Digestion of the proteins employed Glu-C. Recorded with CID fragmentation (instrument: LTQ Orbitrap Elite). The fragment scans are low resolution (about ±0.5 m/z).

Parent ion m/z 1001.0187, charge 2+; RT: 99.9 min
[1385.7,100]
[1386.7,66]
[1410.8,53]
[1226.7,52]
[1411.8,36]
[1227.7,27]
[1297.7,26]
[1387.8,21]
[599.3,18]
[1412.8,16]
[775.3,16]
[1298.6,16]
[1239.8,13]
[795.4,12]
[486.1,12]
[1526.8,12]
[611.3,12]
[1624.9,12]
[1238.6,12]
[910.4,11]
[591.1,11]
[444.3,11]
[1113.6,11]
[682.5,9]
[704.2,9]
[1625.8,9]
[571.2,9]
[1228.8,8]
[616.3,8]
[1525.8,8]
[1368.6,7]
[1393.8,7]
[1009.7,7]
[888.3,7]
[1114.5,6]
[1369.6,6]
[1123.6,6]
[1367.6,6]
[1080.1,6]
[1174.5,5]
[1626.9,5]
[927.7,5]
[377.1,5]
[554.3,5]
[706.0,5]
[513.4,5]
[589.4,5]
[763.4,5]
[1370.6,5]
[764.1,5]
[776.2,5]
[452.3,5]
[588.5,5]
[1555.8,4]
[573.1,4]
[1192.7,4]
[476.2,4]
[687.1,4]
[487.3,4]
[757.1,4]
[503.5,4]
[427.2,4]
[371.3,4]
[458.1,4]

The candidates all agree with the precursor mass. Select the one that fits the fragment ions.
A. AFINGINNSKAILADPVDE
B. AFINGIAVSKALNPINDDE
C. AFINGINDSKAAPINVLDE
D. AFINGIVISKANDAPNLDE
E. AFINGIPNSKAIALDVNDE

E, peptide AFINGIPNSKAIALDVNDE. Counting the matched b and y ions gives 5 for A, 6 for B, 10 for C, 8 for D and 20 for E.

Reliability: high
Interpreted peaks: y3 at 377.1, y4 at 476.2, y5 at 591.1, y6 at 704.2, y7 at 775.3, y8 at 888.3, y11 at 1174.5, y13 at 1385.7, y15 at 1555.8, b6 at 616.3, b11 at 1113.6, b12 at 1226.7, b13 at 1297.7, b14 at 1410.8, b15 at 1525.8, b15(2+) at 763.4, b16 at 1624.9, y4-H2O at 458.1, y5-H2O at 573.1, y13-H2O at 1367.6, y13-NH3 at 1368.6, b5-NH3 at 486.1, b6-NH3 at 599.3, b14-NH3 at 1393.8, y7+i at 776.2, b11+i at 1114.5, b12+i at 1227.7, b13+i at 1298.6, y13-NH3+i at 1369.6, y13+i at 1386.7, b14+i at 1411.8, b16+i at 1625.8